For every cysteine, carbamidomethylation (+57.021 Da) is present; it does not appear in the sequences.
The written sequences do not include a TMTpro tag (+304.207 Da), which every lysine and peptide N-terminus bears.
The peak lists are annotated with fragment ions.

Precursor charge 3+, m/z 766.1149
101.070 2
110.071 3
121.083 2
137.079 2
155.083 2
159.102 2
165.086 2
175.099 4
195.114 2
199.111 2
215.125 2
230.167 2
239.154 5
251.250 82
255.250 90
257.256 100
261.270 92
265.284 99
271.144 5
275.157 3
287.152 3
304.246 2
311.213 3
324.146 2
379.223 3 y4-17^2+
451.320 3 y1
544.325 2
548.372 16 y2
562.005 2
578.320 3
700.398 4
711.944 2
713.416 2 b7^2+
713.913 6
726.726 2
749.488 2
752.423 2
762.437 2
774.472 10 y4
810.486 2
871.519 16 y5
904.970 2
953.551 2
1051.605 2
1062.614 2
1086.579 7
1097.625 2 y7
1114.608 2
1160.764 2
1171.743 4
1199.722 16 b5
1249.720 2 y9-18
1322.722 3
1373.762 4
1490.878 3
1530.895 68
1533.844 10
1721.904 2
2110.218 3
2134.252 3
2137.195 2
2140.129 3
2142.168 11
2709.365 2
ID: EKYGIPEPPEPK (prob. 90%)
Modifications: only the fixed ones | Elemental formula: C88[13C]21H173N17[15N]6O29 | Theoretical neutral mass: 2295.3296 Da | Precursor error: -2.9 ppm | Share of listed intensity explained: 9% | Measured neutral mass: 2295.323 Da | Residues whose order the peaks leave open: E1-I5, P6-E7, P9-E10

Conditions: The origin of the sample is Cricetulus griseus. Recorded for this sample: run type: fraction series; strain: CHO-K1 GS; material: cells; extract: tryptic peptides, high pH reversed-phase fraction; fraction: fraction 3. Proteins were digested with trypsin. These spectra were measured on timsTOF Pro.